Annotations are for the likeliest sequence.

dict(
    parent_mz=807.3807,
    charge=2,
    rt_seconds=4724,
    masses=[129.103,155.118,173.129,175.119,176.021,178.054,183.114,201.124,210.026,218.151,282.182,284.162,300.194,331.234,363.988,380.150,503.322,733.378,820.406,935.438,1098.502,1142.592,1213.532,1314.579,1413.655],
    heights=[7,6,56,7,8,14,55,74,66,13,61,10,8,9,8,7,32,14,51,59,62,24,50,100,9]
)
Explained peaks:
1314.579	y12
201.124	b2
1098.502	y10
282.182	b3-H2O
935.438	y9
173.129	a2
183.114	b2-H2O
820.406	y8
1213.532	y11
503.322	y5
733.378	y7
218.151	y2
331.234	y3
1413.655	y13
300.194	b3
129.103	y1-H2O
380.150	TDY internal
First choice: VTVTDYDSN[Deamidated]DTALAK
Conf.: fairly confident, 95%
Mods: deamidation on N9
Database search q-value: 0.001
Residues whose order the peaks leave open: V1-T2, N9-D10, T11-A12, A14-K15

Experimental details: The protein sample was treated with trypsin for digestion. Note that the instrument was Q Exactive.